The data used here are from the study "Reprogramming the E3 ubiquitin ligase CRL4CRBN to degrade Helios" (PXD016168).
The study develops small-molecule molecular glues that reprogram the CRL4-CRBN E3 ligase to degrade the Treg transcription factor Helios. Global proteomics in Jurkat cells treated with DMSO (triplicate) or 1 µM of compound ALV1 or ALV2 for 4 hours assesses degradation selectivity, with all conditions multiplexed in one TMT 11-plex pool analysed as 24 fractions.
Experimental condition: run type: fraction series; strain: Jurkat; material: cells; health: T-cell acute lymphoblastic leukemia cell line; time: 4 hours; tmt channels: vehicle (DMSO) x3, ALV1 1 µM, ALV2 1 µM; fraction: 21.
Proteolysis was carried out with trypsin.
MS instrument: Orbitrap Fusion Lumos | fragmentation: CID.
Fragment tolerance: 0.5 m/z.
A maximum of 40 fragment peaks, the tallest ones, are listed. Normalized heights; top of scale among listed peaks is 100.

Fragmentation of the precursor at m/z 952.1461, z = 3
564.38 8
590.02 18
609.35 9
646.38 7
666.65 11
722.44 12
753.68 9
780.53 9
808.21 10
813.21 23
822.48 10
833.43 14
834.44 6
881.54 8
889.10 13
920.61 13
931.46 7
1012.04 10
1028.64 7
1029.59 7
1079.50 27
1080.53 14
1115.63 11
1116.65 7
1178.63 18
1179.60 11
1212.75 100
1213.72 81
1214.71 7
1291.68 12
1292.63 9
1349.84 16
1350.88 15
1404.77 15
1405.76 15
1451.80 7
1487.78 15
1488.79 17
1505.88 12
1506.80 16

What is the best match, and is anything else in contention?
1. (tmt)-GAESSGDMDVLLTHPSFTSESTK(tmt)	almost certain, 99%

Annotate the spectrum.
564.38 y3; 590.02 b10^2; 646.38 b11^2; 753.68 b13^2; 780.53 y5; 813.21 b14-18^2; 833.43 b7; 834.44 b7 iso1; 881.54 y6; 1028.64 y7; 1079.50 b9; 1080.53 b9 iso1; 1115.63 y8; 1116.65 y8 iso1; 1178.63 b10; 1179.60 b10 iso1; 1212.75 y9; 1213.72 y9 iso1; 1291.68 b11; 1292.63 b11 iso1; 1349.84 y10; 1350.88 y10 iso1; 1404.77 b12; 1405.76 b12 iso1; 1487.78 b13-18; 1488.79 b13-18 iso1; 1505.88 b13

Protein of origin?
DNA polymerase beta (POLB, P06746), residues 184 to 206.

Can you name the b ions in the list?
b7, b9, b10, b11, b12 and b13.

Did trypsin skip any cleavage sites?
Zero.

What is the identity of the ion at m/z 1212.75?
The ion y9 gives the peak at m/z 1212.75; it corresponds to the last 9 residues (PSFTSESTK), charge 1+.